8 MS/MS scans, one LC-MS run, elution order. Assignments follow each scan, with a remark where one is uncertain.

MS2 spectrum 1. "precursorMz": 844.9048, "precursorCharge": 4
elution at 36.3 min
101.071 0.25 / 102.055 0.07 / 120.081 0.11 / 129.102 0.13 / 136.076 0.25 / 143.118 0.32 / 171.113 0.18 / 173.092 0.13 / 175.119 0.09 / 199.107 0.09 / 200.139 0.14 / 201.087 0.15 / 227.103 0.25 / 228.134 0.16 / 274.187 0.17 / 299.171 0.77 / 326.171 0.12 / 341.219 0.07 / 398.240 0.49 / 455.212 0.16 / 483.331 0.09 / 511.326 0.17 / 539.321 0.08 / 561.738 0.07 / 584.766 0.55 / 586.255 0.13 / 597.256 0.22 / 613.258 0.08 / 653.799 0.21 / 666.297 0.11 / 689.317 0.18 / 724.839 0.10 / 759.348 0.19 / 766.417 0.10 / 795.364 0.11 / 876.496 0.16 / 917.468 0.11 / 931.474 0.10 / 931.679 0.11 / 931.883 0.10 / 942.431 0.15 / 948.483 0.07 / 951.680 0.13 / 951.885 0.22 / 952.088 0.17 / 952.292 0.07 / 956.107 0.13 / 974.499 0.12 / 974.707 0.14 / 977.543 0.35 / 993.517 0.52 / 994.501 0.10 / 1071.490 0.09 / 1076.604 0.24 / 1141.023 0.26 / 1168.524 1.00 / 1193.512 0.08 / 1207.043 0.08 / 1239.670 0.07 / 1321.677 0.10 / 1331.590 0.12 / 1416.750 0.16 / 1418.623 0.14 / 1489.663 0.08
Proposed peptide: GIQVLPEVEMPGHNMALAASYPEFCC[Propionamide]NTKR (very low, 35%)
Fragment assignments:
mz,ion
101.07,Q immonium
102.06,E immonium
120.08,F immonium
136.08,Y immonium
143.12,a(2)+
171.11,b(2)+
175.12,y(1)+
199.11,int. PE-CO
200.14,int. QV-CO
227.10,int. PE
228.13,int. QV
299.17,b(3)+
326.17,int. PEV
341.22,int. IQV
398.24,b(4)+
455.21,int. PEVE
483.33,a(5)+
511.33,b(5)+
584.77,y(9)++
586.26,int. PEVEM
666.30,y(10)++
795.36,y(6)+
942.43,y(7)+
956.11,y(25)+++
1141.02,y(20)++
1168.52,y(9)+
1331.59,y(10)+
1418.62,y(11)+
1489.66,y(12)+

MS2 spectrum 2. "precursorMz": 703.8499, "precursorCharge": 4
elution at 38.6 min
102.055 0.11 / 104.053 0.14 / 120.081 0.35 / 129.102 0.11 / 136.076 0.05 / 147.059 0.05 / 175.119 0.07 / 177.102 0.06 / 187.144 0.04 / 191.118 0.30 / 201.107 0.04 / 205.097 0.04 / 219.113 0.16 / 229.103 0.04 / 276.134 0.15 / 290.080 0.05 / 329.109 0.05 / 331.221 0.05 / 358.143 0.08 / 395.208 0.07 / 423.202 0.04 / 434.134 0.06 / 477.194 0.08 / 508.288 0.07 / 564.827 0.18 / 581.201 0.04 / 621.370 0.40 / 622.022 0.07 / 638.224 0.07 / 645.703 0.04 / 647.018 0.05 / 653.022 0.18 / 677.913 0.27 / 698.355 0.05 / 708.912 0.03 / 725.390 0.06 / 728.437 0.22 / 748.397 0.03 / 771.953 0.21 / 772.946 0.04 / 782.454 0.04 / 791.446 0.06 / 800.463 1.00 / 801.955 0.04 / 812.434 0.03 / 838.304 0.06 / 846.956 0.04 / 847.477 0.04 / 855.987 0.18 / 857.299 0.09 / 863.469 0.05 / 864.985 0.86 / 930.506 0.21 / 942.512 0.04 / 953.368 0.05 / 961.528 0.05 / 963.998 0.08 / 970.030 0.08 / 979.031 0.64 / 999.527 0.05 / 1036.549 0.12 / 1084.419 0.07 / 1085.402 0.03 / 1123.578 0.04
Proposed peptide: AFGFGSC[Propionamide]DPMEGSTIIINAEKLERR (medium, 75%)
Fragment assignments:
mz,ion
102.06,E immonium
104.05,M immonium
120.08,F immonium
175.12,y(1)+
177.10,int. FG-CO
191.12,a(2)+
201.11,int. PM-CO
205.10,int. FG
219.11,b(2)+
229.10,int. PM
276.13,b(3)+
290.08,int. C[Propionamide]D
331.22,y(2)+
358.14,int. PME
395.21,a(4)+
423.20,b(4)+
434.13,int. GSC[Propionamide]D
508.29,y(8)++
564.83,y(9)++
621.37,y(10)++
653.02,y(17)+++
677.91,y(11)++
728.44,y(12)++
771.95,y(13)++
800.46,y(14)++
855.99,y(15)-H2O++
864.99,y(15)++
930.51,y(16)++
970.03,y(17)-H2O++
979.03,y(17)++
1036.55,y(18)++
1084.42,b(10)+

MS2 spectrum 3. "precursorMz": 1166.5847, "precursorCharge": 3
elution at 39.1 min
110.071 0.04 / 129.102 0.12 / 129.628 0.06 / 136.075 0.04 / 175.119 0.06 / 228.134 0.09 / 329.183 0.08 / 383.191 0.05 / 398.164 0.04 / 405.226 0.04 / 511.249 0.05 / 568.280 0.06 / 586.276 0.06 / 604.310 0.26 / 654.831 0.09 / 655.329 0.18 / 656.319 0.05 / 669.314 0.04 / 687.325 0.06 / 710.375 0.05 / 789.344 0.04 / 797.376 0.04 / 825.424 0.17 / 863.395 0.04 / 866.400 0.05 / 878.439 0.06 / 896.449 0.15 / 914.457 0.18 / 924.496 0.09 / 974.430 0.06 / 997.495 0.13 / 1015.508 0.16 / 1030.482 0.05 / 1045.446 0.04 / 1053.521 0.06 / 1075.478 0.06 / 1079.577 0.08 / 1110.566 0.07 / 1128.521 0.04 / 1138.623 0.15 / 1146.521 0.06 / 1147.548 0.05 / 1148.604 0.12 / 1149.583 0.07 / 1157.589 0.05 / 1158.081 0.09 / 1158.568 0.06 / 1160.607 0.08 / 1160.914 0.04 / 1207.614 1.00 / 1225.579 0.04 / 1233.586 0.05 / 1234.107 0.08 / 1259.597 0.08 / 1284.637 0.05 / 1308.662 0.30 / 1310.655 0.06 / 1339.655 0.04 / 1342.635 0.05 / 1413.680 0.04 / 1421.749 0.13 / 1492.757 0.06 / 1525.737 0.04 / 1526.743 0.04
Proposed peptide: VQTPSGGSTVTP[Oxidation]NGEIYDGQALTPGEVGISYVMR via the M+1 peak (medium, 80%)
Fragment assignments:
mz,ion
136.08,Y immonium
175.12,y(1)+
228.13,b(2)+
329.18,b(3)+
383.19,int. PGEV
405.23,y(3)+
568.28,y(4)+
604.31,y(11)++
654.83,y(12)++
655.33,y(5)+
797.38,b(9)-H2O+
825.42,y(7)+
896.45,b(10)-H2O+
914.46,b(10)+
924.50,y(8)+
997.50,b(11)-H2O+
1015.51,b(11)+
1053.52,y(9)+
1110.57,y(10)+
1207.61,y(11)+
1225.58,b(13)-NH3+
1308.66,y(12)+
1421.75,y(13)+
1492.76,y(14)+

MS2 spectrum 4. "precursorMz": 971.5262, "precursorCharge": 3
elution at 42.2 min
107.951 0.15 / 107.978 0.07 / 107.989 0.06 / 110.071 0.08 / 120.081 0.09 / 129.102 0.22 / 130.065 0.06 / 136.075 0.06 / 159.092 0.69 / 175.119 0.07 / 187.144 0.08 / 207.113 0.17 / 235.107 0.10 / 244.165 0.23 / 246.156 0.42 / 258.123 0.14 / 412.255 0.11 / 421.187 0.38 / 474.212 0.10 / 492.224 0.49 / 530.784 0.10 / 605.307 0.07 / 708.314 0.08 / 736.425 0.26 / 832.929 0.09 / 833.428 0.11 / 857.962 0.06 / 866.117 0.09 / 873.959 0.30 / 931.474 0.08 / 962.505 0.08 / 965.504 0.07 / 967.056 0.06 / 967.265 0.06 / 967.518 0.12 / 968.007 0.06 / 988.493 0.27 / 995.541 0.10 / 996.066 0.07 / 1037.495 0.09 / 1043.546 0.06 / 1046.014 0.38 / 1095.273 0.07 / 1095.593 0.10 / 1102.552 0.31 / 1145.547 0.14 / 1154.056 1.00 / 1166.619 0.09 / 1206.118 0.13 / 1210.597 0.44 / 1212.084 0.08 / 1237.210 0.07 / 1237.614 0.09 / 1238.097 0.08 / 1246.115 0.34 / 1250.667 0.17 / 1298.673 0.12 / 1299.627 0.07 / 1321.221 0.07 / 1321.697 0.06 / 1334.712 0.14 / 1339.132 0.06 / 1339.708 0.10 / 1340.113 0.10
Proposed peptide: SLVARDFAEAFSRVDIIVGPTSPAPAPK via the M+1 peak (low, 55%)
Fragment assignments:
mz,ion
120.08,F immonium
129.10,y(1)-H2O+
244.17,y(2)+
412.26,y(4)+
832.93,b(15)++
833.43,b(15)++ 13C
995.54,b(18)++
1166.62,b(22)++
1250.67,b(24)++
1334.71,b(26)++

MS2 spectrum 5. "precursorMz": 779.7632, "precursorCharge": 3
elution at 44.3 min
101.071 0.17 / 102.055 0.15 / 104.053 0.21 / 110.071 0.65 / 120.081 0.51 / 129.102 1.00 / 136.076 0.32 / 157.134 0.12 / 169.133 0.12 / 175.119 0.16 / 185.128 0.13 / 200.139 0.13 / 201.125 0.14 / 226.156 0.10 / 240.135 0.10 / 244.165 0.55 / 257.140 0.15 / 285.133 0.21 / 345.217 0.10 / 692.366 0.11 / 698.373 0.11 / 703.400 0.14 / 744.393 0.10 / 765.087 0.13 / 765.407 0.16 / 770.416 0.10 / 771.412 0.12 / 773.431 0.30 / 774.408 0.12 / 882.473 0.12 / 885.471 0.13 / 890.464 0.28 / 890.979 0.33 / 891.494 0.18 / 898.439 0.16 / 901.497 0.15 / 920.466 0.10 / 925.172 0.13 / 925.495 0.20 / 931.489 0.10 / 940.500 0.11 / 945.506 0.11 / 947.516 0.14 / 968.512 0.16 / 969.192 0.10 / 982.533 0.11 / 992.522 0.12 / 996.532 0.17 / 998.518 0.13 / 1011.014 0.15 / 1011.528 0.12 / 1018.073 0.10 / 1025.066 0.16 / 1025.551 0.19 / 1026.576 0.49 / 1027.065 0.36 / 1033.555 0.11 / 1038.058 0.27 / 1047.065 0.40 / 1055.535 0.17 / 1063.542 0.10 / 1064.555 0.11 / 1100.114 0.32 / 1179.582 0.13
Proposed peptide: HFGVDLEQARRELLDVLTPK via the M+1 peak (medium, 75%)
Fragment assignments:
mz,ion
101.07,Q immonium
102.06,E immonium
110.07,H immonium
120.08,F immonium
129.10,y(1)-H2O+
226.16,y(2)-H2O+
244.17,y(2)+
257.14,a(2)+
285.13,b(2)+
345.22,y(3)+
773.43,prec-H2O+++
890.46,b(15)++
931.49,b(16)-NH3++
996.53,b(17)++
1018.07,y(18)-NH3++
1026.58,y(18)++
1038.06,b(18)-H2O++
1047.07,b(18)++
1100.11,y(19)++

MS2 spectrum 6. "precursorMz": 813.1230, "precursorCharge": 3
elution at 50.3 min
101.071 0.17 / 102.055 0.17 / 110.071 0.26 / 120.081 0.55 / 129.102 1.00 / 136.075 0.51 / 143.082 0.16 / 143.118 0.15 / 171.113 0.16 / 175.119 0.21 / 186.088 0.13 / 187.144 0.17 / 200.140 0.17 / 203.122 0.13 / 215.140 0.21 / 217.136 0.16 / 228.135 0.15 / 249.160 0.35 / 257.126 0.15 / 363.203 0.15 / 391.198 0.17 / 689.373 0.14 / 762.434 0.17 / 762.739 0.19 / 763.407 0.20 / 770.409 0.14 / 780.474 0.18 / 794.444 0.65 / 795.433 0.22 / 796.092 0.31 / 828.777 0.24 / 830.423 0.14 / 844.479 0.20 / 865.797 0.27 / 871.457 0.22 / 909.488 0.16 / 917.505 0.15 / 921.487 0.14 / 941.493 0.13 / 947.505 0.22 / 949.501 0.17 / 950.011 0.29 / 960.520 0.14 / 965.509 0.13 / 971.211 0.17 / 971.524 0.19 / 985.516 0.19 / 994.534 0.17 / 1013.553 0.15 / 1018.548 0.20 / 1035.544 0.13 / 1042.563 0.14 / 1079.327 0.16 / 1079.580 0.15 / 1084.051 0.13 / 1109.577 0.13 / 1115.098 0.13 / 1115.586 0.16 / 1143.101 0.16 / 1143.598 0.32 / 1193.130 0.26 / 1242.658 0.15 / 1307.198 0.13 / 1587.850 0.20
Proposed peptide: IYGGLVFVPLTGALM[Oxidation]GEINKLSK via the M+1 peak (low, 50%)
Fragment assignments:
mz,ion
102.06,E immonium
120.08,F immonium
129.10,y(1)-H2O+
136.08,Y immonium
228.14,int. GGL
249.16,a(2)+
363.20,a(4)+
391.20,b(4)+
689.37,y(13)++
794.44,y(15)++
917.51,y(17)++
1035.54,y(9)+
1587.85,y(15)+

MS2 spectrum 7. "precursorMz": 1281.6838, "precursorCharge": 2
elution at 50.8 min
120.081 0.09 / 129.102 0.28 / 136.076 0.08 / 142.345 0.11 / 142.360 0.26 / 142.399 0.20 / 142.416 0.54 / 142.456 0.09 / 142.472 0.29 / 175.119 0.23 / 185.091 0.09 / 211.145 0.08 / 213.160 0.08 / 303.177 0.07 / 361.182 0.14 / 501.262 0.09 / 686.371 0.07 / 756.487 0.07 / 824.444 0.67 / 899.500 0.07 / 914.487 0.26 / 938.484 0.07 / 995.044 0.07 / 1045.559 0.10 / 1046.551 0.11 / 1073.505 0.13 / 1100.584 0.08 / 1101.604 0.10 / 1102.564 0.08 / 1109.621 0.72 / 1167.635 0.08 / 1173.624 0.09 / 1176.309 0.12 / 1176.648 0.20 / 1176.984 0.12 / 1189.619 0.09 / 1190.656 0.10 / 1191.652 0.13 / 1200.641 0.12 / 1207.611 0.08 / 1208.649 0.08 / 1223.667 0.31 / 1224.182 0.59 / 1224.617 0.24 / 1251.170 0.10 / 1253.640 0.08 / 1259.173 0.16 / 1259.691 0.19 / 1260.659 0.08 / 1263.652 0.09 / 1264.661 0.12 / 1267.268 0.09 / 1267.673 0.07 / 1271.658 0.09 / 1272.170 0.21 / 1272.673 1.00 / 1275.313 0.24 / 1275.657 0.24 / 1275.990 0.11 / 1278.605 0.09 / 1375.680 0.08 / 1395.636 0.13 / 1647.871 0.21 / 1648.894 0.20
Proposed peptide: DLDKTILDTNLEAAYEIARQLR via the M+1 peak (fairly high, 90%)
Theoretical neutral mass: 2560.3497 Da
Explained intensity: 40%
Backbone bonds with an ion: 9 of 21
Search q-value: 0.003
Fragment assignments:
mz,ion
136.08,Y immonium
175.12,y(1)+
686.37,b(6)+
756.49,y(6)+
824.44,y(14)++
914.49,b(8)+
938.48,y(16)++
995.04,y(17)++
1045.56,y(18)++
1101.60,y(9)-H2O+
1109.62,y(19)++
1173.62,y(10)-NH3+
1190.66,y(10)+
1191.65,y(10)+ 13C
1223.67,y(21)++
1272.17,prec-H2O++
1272.67,prec-NH3++
1647.87,y(14)+

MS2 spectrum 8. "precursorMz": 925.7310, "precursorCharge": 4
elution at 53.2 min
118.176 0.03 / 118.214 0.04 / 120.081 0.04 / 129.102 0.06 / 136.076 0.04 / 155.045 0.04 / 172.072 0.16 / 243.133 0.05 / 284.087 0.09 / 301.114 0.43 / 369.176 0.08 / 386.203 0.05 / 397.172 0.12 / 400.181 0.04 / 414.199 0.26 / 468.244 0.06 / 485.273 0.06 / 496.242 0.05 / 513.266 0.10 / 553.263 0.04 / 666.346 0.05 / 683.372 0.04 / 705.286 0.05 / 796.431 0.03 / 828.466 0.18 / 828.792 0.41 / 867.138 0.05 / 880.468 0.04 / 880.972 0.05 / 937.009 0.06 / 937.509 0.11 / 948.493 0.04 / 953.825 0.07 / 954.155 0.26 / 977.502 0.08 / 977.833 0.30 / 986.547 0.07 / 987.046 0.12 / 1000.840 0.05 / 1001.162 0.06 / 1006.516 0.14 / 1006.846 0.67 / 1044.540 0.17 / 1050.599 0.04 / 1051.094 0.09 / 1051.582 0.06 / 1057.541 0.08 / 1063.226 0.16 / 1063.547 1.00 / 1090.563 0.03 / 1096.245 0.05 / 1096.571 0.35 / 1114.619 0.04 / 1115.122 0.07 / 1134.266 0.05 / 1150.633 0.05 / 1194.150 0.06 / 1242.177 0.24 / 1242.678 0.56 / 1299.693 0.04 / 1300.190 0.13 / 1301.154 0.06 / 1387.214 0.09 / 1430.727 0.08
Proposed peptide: GNELVGLSASC[Propionamide]DPSAQKVLAVTHTMISRFLEQAR (very low, 35%)
Fragment assignments:
mz,ion
120.08,F immonium
155.05,b(2)-NH3+
172.07,b(2)+
284.09,b(3)-NH3+
301.11,b(3)+
386.20,a(4)+
397.17,b(4)-NH3+
414.20,b(4)+
485.27,a(5)+
496.24,b(5)-NH3+
513.27,b(5)+
553.26,b(6)-NH3+
666.35,b(7)-NH3+
683.37,b(7)+
828.47,y(22)+++
880.47,y(15)++
880.97,y(15)++ 13C
937.01,y(16)++
937.51,y(16)++ 13C
953.83,y(25)+++
977.50,y(26)+++
986.55,y(17)++
987.05,y(17)++ 13C
1006.52,b(20)++
1050.60,y(18)++
1051.09,y(18)++ 13C
1063.23,y(29)+++
1096.25,y(30)+++
1114.62,y(19)++
1115.12,y(19)++ 13C
1242.18,y(22)++
1242.68,y(22)++ 13C
1299.69,y(23)++

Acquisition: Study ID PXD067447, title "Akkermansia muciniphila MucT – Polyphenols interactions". Sample: Akkermansia muciniphila ATCC BAA-835. The sample: strain: MucT (ATCC BAA-835); material: cells; medium: basal medium; treatment: vehicle control; time: 21 h. Enzyme: trypsin. Peptides were fragmented with HCD and the spectra were recorded on Orbitrap Exploris 480.